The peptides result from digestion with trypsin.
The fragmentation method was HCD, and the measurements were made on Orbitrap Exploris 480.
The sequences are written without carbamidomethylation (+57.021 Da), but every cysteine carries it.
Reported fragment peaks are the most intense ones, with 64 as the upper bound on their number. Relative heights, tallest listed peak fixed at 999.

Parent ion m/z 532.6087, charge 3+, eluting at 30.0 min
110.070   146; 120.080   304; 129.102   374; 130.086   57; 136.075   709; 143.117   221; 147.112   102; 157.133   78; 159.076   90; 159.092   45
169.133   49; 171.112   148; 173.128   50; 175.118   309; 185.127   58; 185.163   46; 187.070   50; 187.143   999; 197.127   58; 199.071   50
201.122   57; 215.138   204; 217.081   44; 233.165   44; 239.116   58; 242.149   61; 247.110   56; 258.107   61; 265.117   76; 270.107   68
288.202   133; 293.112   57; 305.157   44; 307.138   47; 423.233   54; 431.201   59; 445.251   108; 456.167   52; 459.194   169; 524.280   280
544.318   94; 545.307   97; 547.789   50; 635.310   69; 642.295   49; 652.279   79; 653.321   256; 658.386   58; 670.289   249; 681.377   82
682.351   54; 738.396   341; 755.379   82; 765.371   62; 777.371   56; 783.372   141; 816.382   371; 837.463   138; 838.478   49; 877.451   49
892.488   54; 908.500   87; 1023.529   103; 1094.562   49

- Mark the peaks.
  110.070,imm. H
175.118,y_1
187.143,a_2
197.127,b_2-H2O
215.138,b_2
242.149,int(VAA)
258.107,int(AAD)
445.251,y_5
544.318,y_6
547.789,y_12(2+)
681.377,y_7
738.396,y_8
837.463,y_9
908.500,y_10
1023.529,y_11
1094.562,y_12

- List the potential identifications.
  TIESAADAVGHVAAGAR
Est. probability: 99%
Probable co-eluting peptide: HTGYPGGIYETTFR, charge 3, m/z 533.59; its peaks: y_3 423.233, b_4 459.194, y_4 524.280, y_5 653.321, b_7 670.289, b_8 783.372, y_6 816.382